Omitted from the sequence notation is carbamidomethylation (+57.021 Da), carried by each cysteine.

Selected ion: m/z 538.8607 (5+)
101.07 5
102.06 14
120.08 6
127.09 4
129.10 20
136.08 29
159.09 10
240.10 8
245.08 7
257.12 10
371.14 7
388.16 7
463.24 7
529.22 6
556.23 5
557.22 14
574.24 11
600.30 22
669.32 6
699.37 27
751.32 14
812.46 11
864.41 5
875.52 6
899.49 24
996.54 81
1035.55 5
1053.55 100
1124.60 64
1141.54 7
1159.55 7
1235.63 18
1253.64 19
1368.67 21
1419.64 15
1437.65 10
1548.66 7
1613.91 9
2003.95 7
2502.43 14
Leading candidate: QQMWISKQEYDEAGPSIVHRKC
Chance of being right: 0.99
Error: -2.6 ppm
Bonds covered: 15 of 21
Observed mass: 2689.267 Da
Peaks accounted for: 463.24 [y3] | 600.30 [y4] | 699.37 [y5] | 812.46 [y6] | 899.49 [y7] | 996.54 [y8] | 1053.55 [y9] | 1124.60 [y10] | 1253.64 [y11] | 1368.67 [y12] | 2003.95 [y17] | 257.12 [b2] | 388.16 [b3] | 574.24 [b4] | 1159.55 [b9] | 1437.65 [b11] | 1035.55 [y9-18] | 1235.63 [y11-18] | 240.10 [b2-17] | 371.14 [b3-17] | 556.23 [b4-18] | 557.22 [b4-17] | 669.32 [b5-18] | 1141.54 [b9-18] | 1419.64 [b11-18] | 101.07 [a1] | 245.08 [internal-DE] | 102.06 [imm. E] | 136.08 [imm. Y] | 159.09 [imm. W]

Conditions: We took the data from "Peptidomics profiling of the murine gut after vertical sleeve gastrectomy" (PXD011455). In terms of species, the sample is from Mus musculus. Sample details: extract: 80% acetonitrile supernatant, HLB solid phase extraction, reduced and alkylated peptides. No protease step here; the peptides were measured undigested. Measurements were performed with Q Exactive as the instrument.